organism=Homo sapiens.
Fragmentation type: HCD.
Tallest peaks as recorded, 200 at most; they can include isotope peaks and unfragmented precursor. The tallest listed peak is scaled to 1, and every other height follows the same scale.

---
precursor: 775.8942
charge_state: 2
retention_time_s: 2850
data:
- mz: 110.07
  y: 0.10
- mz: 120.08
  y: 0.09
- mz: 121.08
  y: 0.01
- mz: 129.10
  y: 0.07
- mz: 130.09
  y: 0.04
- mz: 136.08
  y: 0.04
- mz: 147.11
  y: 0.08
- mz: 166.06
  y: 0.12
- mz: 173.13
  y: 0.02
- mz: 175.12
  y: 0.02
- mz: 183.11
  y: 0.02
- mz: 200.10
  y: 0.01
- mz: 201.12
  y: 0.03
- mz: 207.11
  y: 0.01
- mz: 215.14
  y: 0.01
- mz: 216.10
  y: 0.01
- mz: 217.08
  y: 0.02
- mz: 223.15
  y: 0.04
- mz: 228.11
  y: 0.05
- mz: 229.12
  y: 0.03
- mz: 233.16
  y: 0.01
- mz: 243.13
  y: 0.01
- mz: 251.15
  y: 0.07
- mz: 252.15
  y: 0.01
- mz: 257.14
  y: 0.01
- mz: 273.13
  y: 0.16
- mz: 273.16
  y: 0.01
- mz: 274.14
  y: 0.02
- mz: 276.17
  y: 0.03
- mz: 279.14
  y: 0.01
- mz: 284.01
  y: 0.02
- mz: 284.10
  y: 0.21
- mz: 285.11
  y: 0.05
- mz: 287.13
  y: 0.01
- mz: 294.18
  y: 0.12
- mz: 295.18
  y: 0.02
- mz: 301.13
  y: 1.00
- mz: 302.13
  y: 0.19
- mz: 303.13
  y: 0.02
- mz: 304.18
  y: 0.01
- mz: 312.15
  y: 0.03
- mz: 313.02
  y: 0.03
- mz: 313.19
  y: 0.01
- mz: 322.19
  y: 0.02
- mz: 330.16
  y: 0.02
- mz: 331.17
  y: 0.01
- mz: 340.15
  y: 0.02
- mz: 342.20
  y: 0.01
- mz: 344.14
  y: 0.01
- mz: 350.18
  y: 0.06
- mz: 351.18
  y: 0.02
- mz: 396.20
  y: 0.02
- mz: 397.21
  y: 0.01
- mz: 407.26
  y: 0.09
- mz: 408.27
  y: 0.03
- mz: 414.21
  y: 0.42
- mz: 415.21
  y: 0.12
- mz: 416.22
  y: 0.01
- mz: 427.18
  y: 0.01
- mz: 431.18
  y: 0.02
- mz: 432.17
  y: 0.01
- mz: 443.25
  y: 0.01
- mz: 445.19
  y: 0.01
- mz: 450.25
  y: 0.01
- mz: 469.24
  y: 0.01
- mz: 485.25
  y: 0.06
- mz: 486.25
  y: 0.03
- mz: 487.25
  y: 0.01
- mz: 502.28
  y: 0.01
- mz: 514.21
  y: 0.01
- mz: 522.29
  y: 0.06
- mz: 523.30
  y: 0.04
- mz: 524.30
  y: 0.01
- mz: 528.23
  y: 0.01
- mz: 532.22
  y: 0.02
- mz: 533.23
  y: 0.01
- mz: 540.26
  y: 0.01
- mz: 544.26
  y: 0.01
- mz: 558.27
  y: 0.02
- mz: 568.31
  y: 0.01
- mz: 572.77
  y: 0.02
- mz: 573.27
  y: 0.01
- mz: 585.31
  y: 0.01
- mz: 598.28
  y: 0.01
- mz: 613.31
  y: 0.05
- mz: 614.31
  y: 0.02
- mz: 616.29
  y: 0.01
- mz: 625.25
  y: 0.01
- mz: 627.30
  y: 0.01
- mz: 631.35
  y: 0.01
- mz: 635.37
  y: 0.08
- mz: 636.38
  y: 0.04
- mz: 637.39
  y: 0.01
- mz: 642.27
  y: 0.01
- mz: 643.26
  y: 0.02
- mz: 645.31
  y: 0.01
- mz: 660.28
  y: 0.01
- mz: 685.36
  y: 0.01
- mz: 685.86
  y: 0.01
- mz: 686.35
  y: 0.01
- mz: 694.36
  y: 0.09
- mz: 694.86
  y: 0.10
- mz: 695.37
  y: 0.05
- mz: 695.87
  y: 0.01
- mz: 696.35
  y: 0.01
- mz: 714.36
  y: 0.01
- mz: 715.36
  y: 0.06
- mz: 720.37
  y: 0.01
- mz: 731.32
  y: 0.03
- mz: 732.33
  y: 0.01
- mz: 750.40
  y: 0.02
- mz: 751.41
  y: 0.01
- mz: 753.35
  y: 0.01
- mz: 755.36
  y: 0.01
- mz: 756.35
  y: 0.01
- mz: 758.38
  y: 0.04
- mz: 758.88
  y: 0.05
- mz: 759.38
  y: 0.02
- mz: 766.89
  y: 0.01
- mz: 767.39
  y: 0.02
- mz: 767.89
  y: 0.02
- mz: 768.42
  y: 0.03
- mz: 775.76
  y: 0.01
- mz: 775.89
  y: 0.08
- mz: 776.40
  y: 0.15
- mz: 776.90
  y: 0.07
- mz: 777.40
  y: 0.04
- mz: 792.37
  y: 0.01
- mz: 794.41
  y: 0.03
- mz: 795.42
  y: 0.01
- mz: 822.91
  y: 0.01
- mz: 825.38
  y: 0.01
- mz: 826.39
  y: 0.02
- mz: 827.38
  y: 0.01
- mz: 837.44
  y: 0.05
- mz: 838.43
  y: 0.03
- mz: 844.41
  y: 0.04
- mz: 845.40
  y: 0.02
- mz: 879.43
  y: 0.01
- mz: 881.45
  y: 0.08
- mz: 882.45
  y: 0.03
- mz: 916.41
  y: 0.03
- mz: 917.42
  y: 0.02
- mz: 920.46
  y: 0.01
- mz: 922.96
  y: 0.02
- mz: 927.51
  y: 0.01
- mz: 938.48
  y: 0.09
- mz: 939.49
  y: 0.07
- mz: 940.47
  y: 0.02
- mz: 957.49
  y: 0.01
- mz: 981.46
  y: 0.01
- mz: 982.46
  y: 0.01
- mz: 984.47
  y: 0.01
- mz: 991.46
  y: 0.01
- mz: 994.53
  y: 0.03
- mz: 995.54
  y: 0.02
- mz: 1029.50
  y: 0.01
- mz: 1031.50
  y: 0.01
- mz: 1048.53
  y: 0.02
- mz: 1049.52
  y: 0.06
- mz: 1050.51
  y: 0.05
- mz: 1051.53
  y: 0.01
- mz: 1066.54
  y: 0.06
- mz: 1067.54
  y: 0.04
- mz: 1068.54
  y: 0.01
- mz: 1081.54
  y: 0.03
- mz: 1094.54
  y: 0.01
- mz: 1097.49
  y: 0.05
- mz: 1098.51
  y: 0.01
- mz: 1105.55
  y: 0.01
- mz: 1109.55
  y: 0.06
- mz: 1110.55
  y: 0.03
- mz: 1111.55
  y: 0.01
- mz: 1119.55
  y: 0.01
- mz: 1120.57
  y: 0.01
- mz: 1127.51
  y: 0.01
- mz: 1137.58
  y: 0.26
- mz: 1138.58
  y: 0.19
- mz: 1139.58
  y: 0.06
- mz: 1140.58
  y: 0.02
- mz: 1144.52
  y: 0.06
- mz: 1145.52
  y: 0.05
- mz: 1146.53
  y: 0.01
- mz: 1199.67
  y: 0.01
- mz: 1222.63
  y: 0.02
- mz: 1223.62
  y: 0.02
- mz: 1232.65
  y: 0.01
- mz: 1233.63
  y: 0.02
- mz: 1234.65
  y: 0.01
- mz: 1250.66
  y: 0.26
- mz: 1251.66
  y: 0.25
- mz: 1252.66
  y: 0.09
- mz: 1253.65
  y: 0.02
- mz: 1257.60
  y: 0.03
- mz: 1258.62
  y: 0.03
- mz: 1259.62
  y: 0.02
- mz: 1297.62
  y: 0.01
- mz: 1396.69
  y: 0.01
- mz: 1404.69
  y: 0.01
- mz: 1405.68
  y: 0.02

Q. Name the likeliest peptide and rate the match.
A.
* YHLAQTSDLDLFK, probability 99%

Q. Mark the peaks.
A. [(301.13, "b2"), (414.21, "b3"), (1250.66, "y11"), (1137.58, "y10"), (1251.66, "y11 isotope"), (302.13, "b2 isotope"), (1138.58, "y10 isotope"), (273.13, "a2"), (776.40, "precursor++ isotope"), (294.18, "y2"), (415.21, "b3 isotope"), (110.07, "imm. H"), (694.86, "y12++ isotope"), (407.26, "y3"), (694.36, "y12++"), (1252.66, "y11 2nd isotope"), (120.08, "imm. F"), (938.48, "y8"), (635.37, "y5"), (775.89, "precursor++"), (147.11, "y1"), (129.10, "y1-H2O"), (251.15, "internal-HL"), (776.90, "precursor++ 2nd isotope"), (939.49, "y8 isotope"), (1066.54, "y9"), (1049.52, "y9-NH3"), (1139.58, "y10 2nd isotope"), (1144.52, "b10"), (485.25, "b4"), (522.29, "y4"), (695.37, "y12++ 2nd isotope"), (837.44, "y7"), (613.31, "b5"), (1145.52, "b10 isotope"), (1050.51, "y9-NH3 isotope"), (130.09, "y1-NH3"), (1067.54, "y9 isotope"), (136.08, "imm. Y"), (636.38, "y5 isotope"), (777.40, "precursor++ 3rd isotope"), (223.15, "internal-HL-CO"), (523.30, "y4 isotope"), (1258.62, "b11 isotope"), (201.12, "internal-DL-CO"), (1257.60, "b11"), (229.12, "internal-DL"), (408.27, "y3 isotope"), (916.41, "b8"), (276.17, "y2-H2O"), (486.25, "b4 isotope"), (274.14, "a2 isotope"), (396.20, "b3-H2O"), (750.40, "y6"), (1140.58, "y10 3rd isotope"), (767.39, "precursor-NH3++"), (614.31, "b5 isotope"), (1048.53, "y9-H2O"), (1233.63, "y11-NH3"), (572.77, "b10++"), (431.18, "internal-SDLD"), (303.13, "b2 2nd isotope"), (767.89, "precursor-NH3++ isotope"), (295.18, "y2 isotope"), (917.42, "b8 isotope"), (322.19, "internal-HLA"), (1259.62, "b11 2nd isotope"), (573.27, "b10++ isotope"), (1146.53, "b10 2nd isotope"), (1127.51, "b10-NH3"), (685.36, "y12-H2O++"), (416.22, "b3 2nd isotope"), (342.20, "internal-LDL"), (1029.50, "b9"), (695.87, "y12++ 3rd isotope"), (685.86, "y12-H2O++ isotope"), (1068.54, "y9 2nd isotope"), (751.41, "y6 isotope"), (432.17, "internal-QTSD"), (714.36, "b6"), (524.30, "y4 2nd isotope"), (585.31, "a5"), (450.25, "internal-HLAQ"), (1404.69, "b12"), (1119.55, "y10-H2O"), (252.15, "internal-HL isotope"), (344.14, "internal-DLD"), (1232.65, "y11-H2O"), (313.19, "internal-LAQ"), (696.35, "b6-H2O"), (637.39, "y5 2nd isotope"), (397.21, "b3-H2O isotope"), (487.25, "b4 2nd isotope"), (766.89, "precursor-H2O++"), (200.10, "internal-AQ"), (121.08, "imm. F isotope"), (920.46, "y8-H2O")]

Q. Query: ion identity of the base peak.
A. You are looking at b2 at m/z 301.13, which corresponds to the first 2 residues (YH), charge 1+.

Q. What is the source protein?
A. Protocadherin alpha-C2 (PCDHAC2, Q9Y5I4), residues 622 to 634.

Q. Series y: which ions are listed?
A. y1, y2, y3, y4, y5, y6, y7, y8, y9, y10, y11 and y12.